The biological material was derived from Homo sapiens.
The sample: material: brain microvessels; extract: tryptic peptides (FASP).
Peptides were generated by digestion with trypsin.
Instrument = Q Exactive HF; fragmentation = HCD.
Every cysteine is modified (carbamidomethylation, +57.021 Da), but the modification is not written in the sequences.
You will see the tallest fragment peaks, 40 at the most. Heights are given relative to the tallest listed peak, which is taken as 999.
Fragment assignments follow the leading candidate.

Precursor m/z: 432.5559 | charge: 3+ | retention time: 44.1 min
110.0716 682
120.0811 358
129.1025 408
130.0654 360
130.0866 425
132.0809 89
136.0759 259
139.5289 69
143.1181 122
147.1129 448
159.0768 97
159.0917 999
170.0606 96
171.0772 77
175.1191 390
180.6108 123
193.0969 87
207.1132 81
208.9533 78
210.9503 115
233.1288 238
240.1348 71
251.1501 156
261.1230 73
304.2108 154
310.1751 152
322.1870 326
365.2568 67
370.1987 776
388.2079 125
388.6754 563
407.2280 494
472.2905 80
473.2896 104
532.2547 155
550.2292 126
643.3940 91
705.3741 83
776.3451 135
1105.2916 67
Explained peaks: 147.1129 -> y1 | 310.1751 -> y2 | 407.2280 -> y3 | 251.1501 -> b2 | 388.2079 -> b3 | 776.3451 -> b6 | 388.6754 -> b6 2+ | 129.1025 -> y1-H2O | 130.0866 -> y1-NH3 | 370.1987 -> b3-H2O | 233.1288 -> int PY-CO | 261.1230 -> int PY | 110.0716 -> immonium H | 136.0759 -> immonium Y | 159.0917 -> immonium W
Putative peptide: HLHWSDLPYK
Match confidence: 99%
Chemical formula: C62H86N16O15
Calculated mass: 1294.6459 Da
Share of listed intensity explained: 63%
Observed mass: 1294.646 Da
Cleavage: one end was not made by the enzyme